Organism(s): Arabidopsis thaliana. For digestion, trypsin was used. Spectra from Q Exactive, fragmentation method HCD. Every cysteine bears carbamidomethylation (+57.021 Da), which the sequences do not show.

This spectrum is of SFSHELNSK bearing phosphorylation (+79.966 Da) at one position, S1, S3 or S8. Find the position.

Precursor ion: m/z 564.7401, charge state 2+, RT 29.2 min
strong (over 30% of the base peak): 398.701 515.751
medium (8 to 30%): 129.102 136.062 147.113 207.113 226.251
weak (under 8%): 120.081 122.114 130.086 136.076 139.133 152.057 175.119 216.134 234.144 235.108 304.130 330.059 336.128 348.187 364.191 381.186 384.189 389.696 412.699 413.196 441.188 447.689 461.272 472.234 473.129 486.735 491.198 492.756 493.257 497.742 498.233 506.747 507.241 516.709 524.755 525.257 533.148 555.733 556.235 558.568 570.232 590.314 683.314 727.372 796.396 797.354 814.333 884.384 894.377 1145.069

S3 bears the modification, and the peptide is SFS[Phospho]HELNSK. Placement on S3 fits b_2 at 235.108, y_7^2 at 447.689 and y_7 at 894.377; placement on S1 does not. Placement on S3 fits y_2 at 234.144, y_4 at 461.272 and y_5 at 590.314; placement on S8 does not.

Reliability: high
Matched peaks: {"precursor-H3PO4^2": 515.75, "y_7-H3PO4^2": 398.70, "y_1-H2O": 129.10, "a_2": 207.11, "y_1": 147.11, "y_7^2": 447.69, "y_7-H3PO4": 796.40, "y_2": 234.14, "y_4": 461.27, "y_5": 590.31, "b_6-H3PO4": 683.31, "y_8-H3PO4^2": 472.23, "y_3": 348.19, "y_6": 727.37, "y_6^2": 364.19, "b_5-H3PO4": 570.23, "b_4-H3PO4": 441.19, "b_7-H3PO4": 797.35, "y_7": 894.38, "imm(F)": 120.08, "b_3-H3PO4": 304.13, "y_2-H2O": 216.13, "y_1-NH3": 130.09, "b_2": 235.11, "b_8-H3PO4": 884.38, "precursor-H2O^2": 555.73}